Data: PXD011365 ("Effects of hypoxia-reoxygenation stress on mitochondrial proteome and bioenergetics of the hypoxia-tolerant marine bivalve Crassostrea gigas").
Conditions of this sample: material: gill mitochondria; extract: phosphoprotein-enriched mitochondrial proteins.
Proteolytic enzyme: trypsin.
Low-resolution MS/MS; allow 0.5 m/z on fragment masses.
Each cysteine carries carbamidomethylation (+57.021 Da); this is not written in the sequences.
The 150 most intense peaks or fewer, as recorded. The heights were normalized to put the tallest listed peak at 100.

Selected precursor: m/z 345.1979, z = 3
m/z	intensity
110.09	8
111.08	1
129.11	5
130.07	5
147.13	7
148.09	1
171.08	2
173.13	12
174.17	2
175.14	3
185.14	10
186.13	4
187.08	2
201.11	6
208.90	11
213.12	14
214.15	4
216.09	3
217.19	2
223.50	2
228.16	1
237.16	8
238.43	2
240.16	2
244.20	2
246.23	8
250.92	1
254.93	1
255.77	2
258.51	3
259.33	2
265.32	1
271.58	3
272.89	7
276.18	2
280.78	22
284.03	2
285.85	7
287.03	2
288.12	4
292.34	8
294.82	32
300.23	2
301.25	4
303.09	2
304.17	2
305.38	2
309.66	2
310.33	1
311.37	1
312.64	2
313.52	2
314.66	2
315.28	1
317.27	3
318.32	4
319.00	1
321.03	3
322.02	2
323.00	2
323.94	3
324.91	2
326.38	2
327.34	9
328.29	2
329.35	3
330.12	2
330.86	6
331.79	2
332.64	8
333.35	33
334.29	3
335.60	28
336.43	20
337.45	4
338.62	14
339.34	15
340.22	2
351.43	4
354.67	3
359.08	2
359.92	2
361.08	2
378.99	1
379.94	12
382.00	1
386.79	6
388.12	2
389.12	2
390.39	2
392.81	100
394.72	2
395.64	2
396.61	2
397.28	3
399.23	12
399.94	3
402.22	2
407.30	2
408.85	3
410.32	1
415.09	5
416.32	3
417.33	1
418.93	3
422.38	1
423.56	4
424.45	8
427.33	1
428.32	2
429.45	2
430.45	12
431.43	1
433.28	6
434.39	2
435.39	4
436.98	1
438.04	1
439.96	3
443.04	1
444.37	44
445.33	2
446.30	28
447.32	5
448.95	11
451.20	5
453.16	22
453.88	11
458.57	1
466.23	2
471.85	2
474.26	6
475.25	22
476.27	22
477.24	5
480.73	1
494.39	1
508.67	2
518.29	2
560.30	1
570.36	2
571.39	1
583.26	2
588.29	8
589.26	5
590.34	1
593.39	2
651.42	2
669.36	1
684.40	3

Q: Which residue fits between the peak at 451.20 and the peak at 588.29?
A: The residue mass of histidine (H) is 137.06, which matches the gap of 137.09.

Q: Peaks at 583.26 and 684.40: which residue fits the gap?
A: The peaks are 101.14 apart, matching threonine (T) with residue mass 101.05.

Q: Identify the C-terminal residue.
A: Lysine, i.e. K.

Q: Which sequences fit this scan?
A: HVLTHLGEK, probability 99%

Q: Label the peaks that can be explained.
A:
- 110.09: immonium H
- 147.13: y1
- 237.16: b2
- 294.82: b5^2
- 333.35: y3
- 339.34: p-H2O^3
- 379.94: b7^2
- 399.23: y7^2
- 444.37: b8^2
- 446.30: y4
- 447.32: y4 13C
- 448.95: y8^2
- 451.20: b4
- 583.26: y5
- 588.29: b5
- 684.40: y6

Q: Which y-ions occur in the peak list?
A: y1, y3, y4, y5, y6, y7 and y8.

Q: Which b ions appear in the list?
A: b2, b4, b5, b7 and b8.